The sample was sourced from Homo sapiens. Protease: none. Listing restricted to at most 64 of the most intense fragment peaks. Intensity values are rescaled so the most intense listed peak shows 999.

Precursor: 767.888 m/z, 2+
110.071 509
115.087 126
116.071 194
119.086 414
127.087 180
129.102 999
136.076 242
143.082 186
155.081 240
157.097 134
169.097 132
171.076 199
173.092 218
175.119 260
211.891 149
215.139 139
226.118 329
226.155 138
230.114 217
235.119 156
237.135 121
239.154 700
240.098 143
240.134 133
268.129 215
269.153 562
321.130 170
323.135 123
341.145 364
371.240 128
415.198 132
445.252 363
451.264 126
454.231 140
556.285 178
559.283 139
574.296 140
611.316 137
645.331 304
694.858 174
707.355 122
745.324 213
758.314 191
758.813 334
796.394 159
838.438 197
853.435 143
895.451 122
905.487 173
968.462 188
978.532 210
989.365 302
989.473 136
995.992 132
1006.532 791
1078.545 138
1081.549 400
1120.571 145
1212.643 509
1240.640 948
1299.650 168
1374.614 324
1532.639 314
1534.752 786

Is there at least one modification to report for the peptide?
Yes, the peptide has cyclisation to pyroglutamate on the N-terminus.

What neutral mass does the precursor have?
The neutral mass is 1533.761 Da, from (m/z − 1.00728) × 2.

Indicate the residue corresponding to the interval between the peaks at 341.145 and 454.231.
For a gap of 113.086, the match is leucine or isoleucine (L/I), with residue mass 113.084.

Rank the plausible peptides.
{"[Gln->pyro-Glu]-QASALIDRPAPHFE": 0.99}

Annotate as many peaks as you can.
110.071 [Imm-H] | 155.081 [a2] | 230.114 [internal ASA] | 323.135 [b4-18] | 341.145 [b4] | 454.231 [b5] | 838.438 [b8] | 853.435 [y7] | 968.462 [y8] | 978.532 [a10] | 1006.532 [b10] | 1081.549 [y9] | 1212.643 [a12] | 1240.640 [b12]

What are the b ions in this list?
b4, b5, b8, b10 and b12.

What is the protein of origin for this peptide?
Protein 4.1 (EPB41, P11171), residues 519 to 532.

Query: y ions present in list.
y7, y8 and y9.

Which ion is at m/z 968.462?
mz=968.462; ion=y8; description=the last 8 residues (DRPAPHFE), charge 1+